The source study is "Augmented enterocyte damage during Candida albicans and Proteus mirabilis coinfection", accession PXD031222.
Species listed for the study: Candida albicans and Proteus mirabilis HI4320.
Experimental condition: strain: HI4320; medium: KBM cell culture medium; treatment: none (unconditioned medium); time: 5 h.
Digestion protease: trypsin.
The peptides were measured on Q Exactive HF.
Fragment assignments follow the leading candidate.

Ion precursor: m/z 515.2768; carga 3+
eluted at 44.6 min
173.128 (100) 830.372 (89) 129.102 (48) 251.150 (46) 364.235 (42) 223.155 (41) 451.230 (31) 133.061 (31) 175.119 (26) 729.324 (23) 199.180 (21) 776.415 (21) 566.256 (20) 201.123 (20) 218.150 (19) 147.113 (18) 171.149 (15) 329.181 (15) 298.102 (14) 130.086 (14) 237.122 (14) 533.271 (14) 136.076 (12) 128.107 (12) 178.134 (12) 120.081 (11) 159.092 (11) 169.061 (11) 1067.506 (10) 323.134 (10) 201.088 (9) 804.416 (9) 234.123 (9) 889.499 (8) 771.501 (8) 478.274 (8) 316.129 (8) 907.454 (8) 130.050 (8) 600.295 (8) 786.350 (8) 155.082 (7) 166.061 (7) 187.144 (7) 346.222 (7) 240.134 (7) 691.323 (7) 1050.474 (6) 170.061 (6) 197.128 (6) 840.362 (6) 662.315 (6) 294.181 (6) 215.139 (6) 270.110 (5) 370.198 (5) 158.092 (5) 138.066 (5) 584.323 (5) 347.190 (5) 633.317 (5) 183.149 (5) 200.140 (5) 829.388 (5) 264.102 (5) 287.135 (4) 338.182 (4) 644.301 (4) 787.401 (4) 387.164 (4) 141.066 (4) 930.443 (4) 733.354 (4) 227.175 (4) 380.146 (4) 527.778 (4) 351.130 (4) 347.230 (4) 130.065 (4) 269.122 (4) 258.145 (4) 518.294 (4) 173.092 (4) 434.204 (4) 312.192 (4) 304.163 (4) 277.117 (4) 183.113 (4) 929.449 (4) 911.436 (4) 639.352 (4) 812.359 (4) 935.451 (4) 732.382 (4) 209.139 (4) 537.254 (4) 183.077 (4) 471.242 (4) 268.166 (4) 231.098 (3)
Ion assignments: 364.24 is b3 | 133.06 is y1 | 199.18 is a2 | 1067.51 is y9 | 346.22 is b3-18 | 1050.47 is y9-17 | 584.32 is b10^2 | 264.10 is y2 | 930.44 is y8 | 227.18 is b2 | 434.20 is y4
Proposed peptides:
- LLHIHENRPGIMN | 85%
Formula: C67H110N22O18S
Monoisotopic mass: 1542.8089 Da
Error: -0.2 ppm
Cleavages seen: 8 of 12
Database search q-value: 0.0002
Protein: D-3-phosphoglycerate dehydrogenase (serA, B4F0P9)
Protein positions: 345-357